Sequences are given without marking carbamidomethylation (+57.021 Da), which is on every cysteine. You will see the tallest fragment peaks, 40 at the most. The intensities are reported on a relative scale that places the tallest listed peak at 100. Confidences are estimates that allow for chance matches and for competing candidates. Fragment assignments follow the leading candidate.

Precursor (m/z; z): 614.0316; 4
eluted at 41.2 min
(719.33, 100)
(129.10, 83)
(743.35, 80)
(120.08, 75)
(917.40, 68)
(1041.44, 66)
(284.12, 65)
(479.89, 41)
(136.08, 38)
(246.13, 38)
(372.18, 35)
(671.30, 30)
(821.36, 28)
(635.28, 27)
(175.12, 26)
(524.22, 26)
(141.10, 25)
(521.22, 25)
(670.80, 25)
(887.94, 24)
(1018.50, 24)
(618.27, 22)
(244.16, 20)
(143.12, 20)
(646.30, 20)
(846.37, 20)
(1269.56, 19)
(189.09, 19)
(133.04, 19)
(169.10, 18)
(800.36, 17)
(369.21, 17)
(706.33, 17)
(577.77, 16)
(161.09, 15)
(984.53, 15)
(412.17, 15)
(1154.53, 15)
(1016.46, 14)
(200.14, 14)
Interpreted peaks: 719.33 = y12^2+, 917.40 = b9, 1041.44 = y8, 284.12 = int(PAD), 479.89 = y12^3+, 136.08 = imm(Y), 671.30 = y11^2+ M+1, 821.36 = y6, 635.28 = y10^2+, 175.12 = y1, 141.10 = int(PA-28), 521.22 = y8^2+, 670.80 = y11^2+, 618.27 = b6, 846.37 = b8, 1269.56 = y10, 189.09 = b2, 133.04 = imm(C(cam)), 169.10 = int(PA), 706.33 = y5, 577.77 = y9^2+, 161.09 = a2, 1154.53 = y9, 1016.46 = b10, 200.14 = int(AK)
Call: TSDAKDPMAVPADLGYDENCKR, probability 0.99
Formula: C101H161N29O38S2; Calculated mass: 2452.0999 Da; Error: -1.1 ppm; Explained intensity: 60%; Bonds covered: 12 of 21; Precursor neutral mass: 2452.097 Da

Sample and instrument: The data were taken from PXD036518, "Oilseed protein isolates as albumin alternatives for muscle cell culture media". Conditions of this sample: organism: Glycine max; material: soybean protein isolate; extract: alkaline extraction, acid precipitation, soluble at pH 7.2, ultrafiltration 3 kDa. The digesting enzyme was trypsin. MS instrument: Orbitrap Exploris 480 | fragmentation: HCD.